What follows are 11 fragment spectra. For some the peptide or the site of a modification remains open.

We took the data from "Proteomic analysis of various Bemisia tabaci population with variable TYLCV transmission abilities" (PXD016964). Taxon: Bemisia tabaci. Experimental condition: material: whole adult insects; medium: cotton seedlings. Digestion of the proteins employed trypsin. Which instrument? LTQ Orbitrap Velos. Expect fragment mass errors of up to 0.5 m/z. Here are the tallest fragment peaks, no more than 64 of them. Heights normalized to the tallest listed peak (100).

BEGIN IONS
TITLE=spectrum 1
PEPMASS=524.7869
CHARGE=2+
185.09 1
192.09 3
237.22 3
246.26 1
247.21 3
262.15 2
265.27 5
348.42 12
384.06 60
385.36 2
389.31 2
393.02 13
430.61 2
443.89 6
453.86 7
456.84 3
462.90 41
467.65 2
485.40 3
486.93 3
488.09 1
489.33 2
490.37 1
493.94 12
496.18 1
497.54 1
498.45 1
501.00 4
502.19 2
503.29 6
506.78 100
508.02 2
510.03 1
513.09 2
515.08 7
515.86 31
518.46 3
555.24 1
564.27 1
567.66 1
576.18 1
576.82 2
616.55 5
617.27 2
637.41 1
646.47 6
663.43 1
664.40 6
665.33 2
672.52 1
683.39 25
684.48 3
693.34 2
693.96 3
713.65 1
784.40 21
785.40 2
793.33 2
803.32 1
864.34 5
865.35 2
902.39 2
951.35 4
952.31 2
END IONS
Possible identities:
1) YTTPTPIQK (55%)
2) other (45%)
Assignments: 485.40 (y4), 683.39 (y6), 784.40 (y7), 393.02 (y7++), 265.27 (b2), 384.06 (y7-H2O++), 247.21 (b2-H2O), 348.42 (b3-H2O), 237.22 (a2), 515.86 (prec-H2O++), 684.48 (y6 isotope), 785.40 (y7 isotope)

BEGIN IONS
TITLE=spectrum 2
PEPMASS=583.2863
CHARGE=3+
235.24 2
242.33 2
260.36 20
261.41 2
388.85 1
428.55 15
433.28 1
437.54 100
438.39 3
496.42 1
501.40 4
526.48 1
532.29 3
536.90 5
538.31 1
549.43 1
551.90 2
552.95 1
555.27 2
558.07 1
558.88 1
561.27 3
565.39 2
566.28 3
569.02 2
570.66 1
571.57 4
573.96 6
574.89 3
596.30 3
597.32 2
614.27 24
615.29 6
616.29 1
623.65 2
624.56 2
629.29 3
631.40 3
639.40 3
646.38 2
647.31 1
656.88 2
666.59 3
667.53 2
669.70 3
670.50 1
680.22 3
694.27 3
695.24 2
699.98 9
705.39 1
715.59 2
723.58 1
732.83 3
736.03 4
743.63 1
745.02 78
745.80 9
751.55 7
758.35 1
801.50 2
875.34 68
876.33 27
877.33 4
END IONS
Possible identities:
1) FVYHVNDPHTYDIK (95%)
Calculated mass: 1746.8366 Da; Matched intensity: 67%; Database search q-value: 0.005; Source protein: Cuticular protein (BEMITA_LOCUS4202, A0A9P0C8N0); Protein positions: 487-500
Assignments: 260.36 (y2), 639.40 (y5), 437.54 (y7++), 551.90 (y9++), 751.55 (y12++), 646.38 (b5), 875.34 (b7), 745.02 (b12++), 428.55 (y7-H2O++), 876.33 (b7 isotope)

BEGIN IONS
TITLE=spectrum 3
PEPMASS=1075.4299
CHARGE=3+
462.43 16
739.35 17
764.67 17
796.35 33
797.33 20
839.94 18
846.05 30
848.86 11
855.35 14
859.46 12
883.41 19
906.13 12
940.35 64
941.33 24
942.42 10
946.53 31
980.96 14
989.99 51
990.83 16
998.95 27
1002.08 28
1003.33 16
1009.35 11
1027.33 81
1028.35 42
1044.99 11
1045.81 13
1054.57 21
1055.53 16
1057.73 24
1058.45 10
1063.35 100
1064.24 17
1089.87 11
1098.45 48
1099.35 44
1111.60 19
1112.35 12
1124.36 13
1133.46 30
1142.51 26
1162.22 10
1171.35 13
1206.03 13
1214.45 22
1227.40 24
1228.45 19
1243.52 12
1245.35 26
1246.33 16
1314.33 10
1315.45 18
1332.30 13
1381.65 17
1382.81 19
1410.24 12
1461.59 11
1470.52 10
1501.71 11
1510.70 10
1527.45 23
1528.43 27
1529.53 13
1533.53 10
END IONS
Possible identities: none found

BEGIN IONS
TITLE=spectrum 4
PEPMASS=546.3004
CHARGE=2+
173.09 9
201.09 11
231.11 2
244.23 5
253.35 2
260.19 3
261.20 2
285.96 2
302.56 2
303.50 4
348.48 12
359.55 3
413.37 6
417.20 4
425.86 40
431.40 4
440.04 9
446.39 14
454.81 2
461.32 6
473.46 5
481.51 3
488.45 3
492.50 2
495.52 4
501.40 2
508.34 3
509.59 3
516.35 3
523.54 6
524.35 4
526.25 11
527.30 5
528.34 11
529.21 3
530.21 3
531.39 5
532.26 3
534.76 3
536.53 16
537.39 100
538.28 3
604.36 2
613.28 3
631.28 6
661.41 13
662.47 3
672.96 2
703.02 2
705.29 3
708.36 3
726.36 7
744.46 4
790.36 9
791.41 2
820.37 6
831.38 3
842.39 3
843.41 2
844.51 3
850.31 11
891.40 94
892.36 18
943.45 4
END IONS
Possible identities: not identified

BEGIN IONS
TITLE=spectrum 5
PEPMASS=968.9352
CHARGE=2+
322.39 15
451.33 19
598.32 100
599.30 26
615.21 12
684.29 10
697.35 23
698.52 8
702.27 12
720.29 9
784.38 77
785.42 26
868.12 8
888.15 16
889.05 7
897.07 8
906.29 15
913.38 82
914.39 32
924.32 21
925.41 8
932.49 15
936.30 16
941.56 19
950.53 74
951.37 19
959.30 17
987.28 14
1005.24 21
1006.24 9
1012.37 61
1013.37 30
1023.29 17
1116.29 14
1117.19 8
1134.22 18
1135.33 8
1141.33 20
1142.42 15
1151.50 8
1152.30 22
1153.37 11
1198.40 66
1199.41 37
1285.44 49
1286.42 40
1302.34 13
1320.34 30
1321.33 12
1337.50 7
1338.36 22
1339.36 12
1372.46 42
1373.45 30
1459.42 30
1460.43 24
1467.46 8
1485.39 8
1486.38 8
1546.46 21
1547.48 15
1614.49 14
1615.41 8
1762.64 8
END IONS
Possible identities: unknown

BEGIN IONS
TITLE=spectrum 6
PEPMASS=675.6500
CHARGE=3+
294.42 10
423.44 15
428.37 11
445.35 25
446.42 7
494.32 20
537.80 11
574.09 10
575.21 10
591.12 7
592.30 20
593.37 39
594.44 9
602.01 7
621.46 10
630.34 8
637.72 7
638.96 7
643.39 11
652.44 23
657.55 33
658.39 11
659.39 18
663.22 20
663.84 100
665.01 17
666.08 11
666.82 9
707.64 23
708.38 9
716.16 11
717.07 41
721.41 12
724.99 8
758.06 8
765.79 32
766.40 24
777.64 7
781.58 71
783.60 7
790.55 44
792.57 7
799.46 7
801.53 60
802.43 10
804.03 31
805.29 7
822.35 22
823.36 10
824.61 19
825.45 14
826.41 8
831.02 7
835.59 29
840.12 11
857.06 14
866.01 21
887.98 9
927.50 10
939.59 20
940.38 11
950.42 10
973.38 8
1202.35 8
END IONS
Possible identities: no reliable match

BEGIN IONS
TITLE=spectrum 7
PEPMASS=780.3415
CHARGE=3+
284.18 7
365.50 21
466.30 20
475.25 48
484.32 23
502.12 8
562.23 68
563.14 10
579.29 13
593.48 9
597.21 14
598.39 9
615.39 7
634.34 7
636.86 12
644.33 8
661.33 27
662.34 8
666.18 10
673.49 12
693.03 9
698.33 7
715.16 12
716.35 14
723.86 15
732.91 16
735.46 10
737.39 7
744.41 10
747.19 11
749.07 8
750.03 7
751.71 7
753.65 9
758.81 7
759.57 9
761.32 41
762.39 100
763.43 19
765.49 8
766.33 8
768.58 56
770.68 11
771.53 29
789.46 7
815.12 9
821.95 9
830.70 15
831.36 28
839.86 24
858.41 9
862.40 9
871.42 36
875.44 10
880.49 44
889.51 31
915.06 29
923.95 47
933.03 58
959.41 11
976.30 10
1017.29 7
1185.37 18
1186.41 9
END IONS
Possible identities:
1) C[+45.9877]SANNAHGTSDTSATLTVSGENR (90%)
Calculated mass: 2337.9914 Da; Matched intensity: 48%; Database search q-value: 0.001; Source protein: Ig-like domain-containing protein (BEMITA_LOCUS3583, A0A9P0EYA0); Protein positions: 2331-2353
Assignments: 475.25 (y4), 562.23 (y5), 661.33 (y6), 762.39 (y7), 875.44 (y8), 976.30 (y9), 732.91 (b15++), 839.86 (b17++), 889.51 (b18++), 933.03 (b19++), 644.33 (y6-NH3), 673.49 (b14-H2O++), 723.86 (b15-H2O++), 880.49 (b18-H2O++), 923.95 (b19-H2O++), 744.41 (y7-H2O or b7), 959.41 (y19++ or y9-NH3), 563.14 (y5 isotope), 662.34 (y6 isotope), 763.43 (y7 isotope)

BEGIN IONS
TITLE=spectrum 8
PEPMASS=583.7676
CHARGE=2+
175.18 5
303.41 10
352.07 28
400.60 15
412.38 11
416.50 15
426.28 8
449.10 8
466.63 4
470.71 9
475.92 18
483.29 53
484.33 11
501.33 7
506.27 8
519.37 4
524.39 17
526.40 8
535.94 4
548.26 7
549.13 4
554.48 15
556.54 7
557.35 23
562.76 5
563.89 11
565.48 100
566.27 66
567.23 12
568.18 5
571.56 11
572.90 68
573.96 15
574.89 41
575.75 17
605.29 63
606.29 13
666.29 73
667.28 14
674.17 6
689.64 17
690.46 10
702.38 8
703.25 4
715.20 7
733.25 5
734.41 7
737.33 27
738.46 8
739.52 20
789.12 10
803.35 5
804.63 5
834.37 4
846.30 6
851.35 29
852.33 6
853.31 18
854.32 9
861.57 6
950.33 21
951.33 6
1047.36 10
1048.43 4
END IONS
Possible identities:
1) ESVNATC[+45.9877]LQR (99%)
Calculated mass: 1165.5220 Da; Matched intensity: 44%; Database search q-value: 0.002; Source protein: Uncharacterized protein (BEMITA_LOCUS4474, A0A9P0F118); Protein positions: 149-158
Assignments: 175.18 (y1), 303.41 (y2), 565.48 (y4), 666.29 (y5), 737.33 (y6), 851.35 (y7), 426.28 (y7++), 950.33 (y8), 475.92 (y8++), 519.37 (y9++), 501.33 (b5), 548.26 (y4-NH3), 834.37 (y7-NH3), 483.29 (b5-H2O), 733.25 (b7-H2O), 734.41 (b7-NH3), 846.30 (b8-H2O), 574.89 (prec-H2O++), 484.33 (b5-H2O isotope), 667.28 (y5 isotope), 738.46 (y6 isotope), 852.33 (y7 isotope), 951.33 (y8 isotope)

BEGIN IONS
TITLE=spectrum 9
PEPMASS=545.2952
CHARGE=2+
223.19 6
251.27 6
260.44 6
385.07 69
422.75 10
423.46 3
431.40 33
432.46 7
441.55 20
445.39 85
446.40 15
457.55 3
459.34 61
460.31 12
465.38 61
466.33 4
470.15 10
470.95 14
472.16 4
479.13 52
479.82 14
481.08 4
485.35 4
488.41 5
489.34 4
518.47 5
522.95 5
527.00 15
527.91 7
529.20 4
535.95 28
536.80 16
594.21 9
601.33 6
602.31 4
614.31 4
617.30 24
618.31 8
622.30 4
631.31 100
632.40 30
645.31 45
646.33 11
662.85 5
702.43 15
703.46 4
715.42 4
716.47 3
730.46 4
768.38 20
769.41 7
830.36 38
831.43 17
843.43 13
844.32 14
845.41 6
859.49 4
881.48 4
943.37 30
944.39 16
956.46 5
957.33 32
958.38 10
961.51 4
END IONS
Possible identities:
1) MQKAFLHSK (25%)
2) MKVGGNEKAR (5%)
3) other (70%)
Assignments for the first candidate: 631.31 (y5), 702.43 (y6), 830.36 (y7), 479.82 (y8++), 459.34 (b4), 943.37 (b8), 614.31 (y5-NH3), 470.95 (y8-H2O++), 460.31 (b4 isotope), 632.40 (y5 isotope), 703.46 (y6 isotope), 831.43 (y7 isotope), 944.39 (b8 isotope)

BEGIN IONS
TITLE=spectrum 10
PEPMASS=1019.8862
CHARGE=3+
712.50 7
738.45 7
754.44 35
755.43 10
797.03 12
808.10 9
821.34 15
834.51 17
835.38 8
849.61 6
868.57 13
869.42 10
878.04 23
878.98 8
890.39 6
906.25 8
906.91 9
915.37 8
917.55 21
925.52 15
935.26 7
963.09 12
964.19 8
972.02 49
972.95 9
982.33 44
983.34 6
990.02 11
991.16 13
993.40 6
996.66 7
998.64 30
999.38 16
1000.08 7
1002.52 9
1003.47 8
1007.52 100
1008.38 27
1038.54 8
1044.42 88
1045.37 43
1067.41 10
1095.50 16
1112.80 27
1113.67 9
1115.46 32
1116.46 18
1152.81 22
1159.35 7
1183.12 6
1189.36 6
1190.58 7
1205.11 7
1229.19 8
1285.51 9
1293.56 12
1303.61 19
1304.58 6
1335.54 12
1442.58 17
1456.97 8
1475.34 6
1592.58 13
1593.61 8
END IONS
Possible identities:
1) SHLQNLPDLTALPDVTGGLAPLPSAGDLFK (90%)
Calculated mass: 3056.6183 Da; Matched intensity: 52%; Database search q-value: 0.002; Source protein: CID domain-containing protein (BEMITA_LOCUS8801, A0A9P0F371); Protein positions: 311-340
Assignments: 834.51 (y8), 1044.42 (y10), 1115.46 (y11), 1183.12 (y24++), 991.16 (y29+++), 1190.58 (b11), 1303.61 (b12), 808.10 (b15++), 915.37 (b18++), 972.02 (b19++), 1007.52 (b20++), 1112.80 (b22++), 925.52 (y19-H2O++), 963.09 (b19-H2O++), 998.64 (b20-H2O++), 878.04 (y18++ or b17-H2O++), 1285.51 (y13 or b12-H2O), 835.38 (y8 isotope), 1045.37 (y10 isotope), 1116.46 (y11 isotope), 1304.58 (b12 isotope)

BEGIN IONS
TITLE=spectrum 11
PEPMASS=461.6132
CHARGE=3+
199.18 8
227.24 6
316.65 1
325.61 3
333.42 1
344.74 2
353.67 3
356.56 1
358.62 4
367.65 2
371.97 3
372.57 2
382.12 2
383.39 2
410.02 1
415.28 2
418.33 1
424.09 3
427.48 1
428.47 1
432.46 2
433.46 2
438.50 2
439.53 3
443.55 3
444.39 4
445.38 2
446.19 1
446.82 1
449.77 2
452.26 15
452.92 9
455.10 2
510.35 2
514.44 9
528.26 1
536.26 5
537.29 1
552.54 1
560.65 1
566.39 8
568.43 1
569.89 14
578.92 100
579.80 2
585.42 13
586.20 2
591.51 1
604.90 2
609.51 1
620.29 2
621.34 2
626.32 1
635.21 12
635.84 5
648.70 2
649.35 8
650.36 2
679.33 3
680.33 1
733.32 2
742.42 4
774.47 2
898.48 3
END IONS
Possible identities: no confident match